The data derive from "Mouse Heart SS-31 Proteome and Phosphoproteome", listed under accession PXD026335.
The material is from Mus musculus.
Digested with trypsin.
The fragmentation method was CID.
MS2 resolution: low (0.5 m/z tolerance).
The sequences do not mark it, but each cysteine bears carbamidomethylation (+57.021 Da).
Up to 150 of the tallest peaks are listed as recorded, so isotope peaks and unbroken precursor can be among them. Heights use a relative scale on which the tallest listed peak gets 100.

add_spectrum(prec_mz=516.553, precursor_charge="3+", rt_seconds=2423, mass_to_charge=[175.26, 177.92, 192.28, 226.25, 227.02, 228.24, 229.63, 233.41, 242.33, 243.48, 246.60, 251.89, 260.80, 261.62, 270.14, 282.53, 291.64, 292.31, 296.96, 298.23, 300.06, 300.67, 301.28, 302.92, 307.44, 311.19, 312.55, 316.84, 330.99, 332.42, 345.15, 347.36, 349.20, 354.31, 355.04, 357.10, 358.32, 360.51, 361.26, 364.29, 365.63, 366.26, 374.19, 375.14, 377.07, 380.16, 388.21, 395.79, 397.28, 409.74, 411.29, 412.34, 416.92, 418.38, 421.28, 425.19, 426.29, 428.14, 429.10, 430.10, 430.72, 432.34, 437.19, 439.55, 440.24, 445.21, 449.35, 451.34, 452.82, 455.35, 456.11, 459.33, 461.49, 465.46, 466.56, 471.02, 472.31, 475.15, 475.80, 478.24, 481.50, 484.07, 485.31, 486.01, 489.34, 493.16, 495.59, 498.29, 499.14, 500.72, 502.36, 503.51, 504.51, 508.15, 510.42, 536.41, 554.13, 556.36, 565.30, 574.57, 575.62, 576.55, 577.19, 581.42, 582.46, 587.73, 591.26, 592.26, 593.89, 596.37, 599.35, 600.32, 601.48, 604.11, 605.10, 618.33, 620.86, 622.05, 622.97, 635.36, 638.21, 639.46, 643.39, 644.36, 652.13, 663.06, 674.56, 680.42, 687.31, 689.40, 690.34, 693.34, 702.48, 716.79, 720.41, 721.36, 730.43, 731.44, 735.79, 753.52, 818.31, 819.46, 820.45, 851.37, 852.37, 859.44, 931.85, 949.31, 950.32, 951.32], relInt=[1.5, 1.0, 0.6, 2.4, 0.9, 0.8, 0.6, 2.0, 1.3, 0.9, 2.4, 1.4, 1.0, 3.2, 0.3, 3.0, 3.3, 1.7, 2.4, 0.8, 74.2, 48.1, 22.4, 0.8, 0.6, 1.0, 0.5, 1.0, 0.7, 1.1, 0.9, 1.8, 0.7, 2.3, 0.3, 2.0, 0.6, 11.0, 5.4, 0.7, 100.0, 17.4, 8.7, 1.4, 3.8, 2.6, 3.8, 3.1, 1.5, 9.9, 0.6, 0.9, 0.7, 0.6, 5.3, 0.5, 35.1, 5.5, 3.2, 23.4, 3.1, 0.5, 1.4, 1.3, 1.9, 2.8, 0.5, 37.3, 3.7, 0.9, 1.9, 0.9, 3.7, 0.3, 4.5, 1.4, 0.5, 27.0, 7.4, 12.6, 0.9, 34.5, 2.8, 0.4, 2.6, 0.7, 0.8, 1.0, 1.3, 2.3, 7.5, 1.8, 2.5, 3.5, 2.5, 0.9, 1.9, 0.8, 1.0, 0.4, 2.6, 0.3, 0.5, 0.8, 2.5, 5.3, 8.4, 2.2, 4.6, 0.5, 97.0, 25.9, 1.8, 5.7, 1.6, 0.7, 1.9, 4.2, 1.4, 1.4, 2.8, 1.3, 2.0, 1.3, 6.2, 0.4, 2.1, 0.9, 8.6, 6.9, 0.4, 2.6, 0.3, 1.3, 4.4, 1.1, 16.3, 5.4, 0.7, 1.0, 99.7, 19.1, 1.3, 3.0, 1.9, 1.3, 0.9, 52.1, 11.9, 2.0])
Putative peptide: RAS[Phospho]T[Phospho]IEMPQQAR 99%
Elemental formula: C56H100N20O25P2S
Monoisotopic mass: 1546.6364 Da
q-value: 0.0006
From protein: Phospholamban (Pln, P61014)
Protein positions: 14-25
Observed mass: 1546.637 Da
Marked peaks: b6-H3PO4(2+) 360.51, y6(2+) 365.63, y3 374.19, y3 M+1 375.14, b6(2+) 409.74, b7-H3PO4(2+) 426.29, y7(2+) 430.10, b7(2+) 475.15, b4-H3PO4 478.24, precursor-H3PO4(3+) 484.07, y4 502.36, y4 M+1 503.51, b9(2+) 587.73, b5-H3PO4 591.26, b5-H3PO4 M+1 592.26, y5 599.35, y5 M+1 600.32, b11-H3PO4(2+) 638.21, b11(2+) or y11-H2O(2+) 687.31, b5 689.40, b5 M+1 690.34, b6-H3PO4 720.41, b6-H3PO4 M+1 721.36, y6 730.43, y6 M+1 731.44, b6 818.31, b6 M+1 819.46, b7-H3PO4 851.37, b7-H3PO4 M+1 852.37, b7 949.31, b7 M+1 950.32